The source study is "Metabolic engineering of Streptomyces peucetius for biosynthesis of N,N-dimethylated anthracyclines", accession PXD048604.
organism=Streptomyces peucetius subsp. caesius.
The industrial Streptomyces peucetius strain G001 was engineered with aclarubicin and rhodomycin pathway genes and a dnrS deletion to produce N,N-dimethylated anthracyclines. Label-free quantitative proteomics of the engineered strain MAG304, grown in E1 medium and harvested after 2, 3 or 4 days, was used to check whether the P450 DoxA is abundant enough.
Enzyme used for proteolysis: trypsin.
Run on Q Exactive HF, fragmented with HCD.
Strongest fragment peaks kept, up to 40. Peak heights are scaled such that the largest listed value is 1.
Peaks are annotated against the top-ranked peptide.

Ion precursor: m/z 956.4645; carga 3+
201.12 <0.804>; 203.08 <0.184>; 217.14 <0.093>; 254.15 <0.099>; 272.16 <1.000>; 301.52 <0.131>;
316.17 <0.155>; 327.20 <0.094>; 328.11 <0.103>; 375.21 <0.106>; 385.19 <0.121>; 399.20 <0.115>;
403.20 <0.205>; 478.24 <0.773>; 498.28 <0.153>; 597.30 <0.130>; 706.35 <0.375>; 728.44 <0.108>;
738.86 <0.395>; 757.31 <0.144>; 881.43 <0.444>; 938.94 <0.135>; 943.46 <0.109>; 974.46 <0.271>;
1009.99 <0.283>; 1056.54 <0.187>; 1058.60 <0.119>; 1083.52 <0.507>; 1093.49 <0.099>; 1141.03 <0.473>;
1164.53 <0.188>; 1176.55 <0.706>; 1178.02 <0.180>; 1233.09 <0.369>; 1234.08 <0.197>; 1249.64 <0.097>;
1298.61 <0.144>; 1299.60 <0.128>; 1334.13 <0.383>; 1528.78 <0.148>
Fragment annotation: b2 201.12, internal-AM 203.08, b3-H2O 254.15, b3 272.16, internal-AML 316.17, a4 375.21, b4 403.20, y4 478.24, b5-H2O 498.28, y6 706.35, y14 2+ 738.86, y17 2+ 881.43, y18 2+ 938.94, y19 2+ 974.46, y20 2+ 1009.99, y21 2+ 1083.52, y10 1093.49, y22 2+ 1141.03, y11 1164.53, y23 2+ 1176.55, y24 2+ 1233.09, y25 2+ 1298.61, y26 2+ 1334.13
Candidate sequences:
* TVAMLADFAADAVDRGVASGQDIDTAMR (prob. 0.99)
Modifications: none; Elemental formula: C119H195N35O43S2; Mass error: +4.4 ppm; Matched intensity: 79%; Bond coverage: 15 of 27; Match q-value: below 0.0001; Neutral mass: 2866.372 Da